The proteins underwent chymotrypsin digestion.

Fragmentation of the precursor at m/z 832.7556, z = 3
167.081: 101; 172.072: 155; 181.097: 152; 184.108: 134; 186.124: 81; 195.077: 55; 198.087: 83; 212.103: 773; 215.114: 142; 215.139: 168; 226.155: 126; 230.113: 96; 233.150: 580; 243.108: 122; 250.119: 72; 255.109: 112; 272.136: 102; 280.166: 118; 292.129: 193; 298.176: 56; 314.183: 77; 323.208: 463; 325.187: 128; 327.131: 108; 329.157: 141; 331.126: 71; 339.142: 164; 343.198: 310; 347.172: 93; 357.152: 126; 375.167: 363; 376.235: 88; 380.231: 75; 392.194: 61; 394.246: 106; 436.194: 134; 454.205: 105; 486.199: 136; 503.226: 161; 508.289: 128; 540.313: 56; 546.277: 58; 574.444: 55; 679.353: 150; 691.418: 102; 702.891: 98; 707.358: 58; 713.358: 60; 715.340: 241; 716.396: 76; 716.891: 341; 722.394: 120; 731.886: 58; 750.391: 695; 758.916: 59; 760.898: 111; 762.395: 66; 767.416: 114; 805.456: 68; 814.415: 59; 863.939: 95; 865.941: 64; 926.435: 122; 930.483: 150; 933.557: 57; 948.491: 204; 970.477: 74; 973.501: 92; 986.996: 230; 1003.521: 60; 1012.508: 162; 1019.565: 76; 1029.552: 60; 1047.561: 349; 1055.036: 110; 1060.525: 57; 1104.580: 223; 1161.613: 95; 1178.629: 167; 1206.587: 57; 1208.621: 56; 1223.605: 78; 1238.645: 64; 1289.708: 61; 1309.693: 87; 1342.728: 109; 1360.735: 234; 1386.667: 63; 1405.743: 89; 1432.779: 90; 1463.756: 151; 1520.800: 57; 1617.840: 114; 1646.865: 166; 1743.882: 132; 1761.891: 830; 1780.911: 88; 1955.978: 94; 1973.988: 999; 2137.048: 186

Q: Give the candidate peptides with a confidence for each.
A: GGGAGGPPKAPTVGGKAATNDPNYQTL, almost certain, 99%

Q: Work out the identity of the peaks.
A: b3 = 172.072, GGP internal = 212.103, a4 = 215.114, y2-H2O = 215.139, y2 = 233.150, b4 = 243.108, PTV-H2O internal = 280.166, PTV internal = 298.176, GGKA internal = 314.183, PPK internal = 323.208, NDP internal = 327.131, a6 = 329.157, TND internal = 331.126, b6-H2O = 339.142, y3-H2O = 343.198, b6 = 357.152, PNY internal = 375.167, GPPK internal = 380.231, PPKA internal = 394.246, b7-H2O = 436.194, b7 = 454.205, PNYQ internal = 503.226, PTVGGK internal = 540.313, b9 = 679.353, b18 2+ = 716.396, a10 = 722.394, b10 = 750.391, b12-H2O = 930.483, b12 = 948.491, y19 2+ = 973.501, b23 2+ = 986.996, a13 = 1019.565, b13-H2O = 1029.552, b13 = 1047.561, b14 = 1104.580, b15 = 1161.613, b16 = 1289.708, b17-H2O = 1342.728, b17 = 1360.735, b20 = 1646.865, b21-H2O = 1743.882, b21 = 1761.891

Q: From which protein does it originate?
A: Uncharacterized protein (CELE_R08A2.1, Q9U396), residues 141 to 167.

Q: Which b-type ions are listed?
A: b3, b4, b6, b7, b9, b10, b12, b13, b14, b15, b16, b17, b18, b20, b21 and b23.

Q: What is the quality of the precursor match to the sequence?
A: The mass error is +1.8 ppm, as the calculated m/z is 832.7541.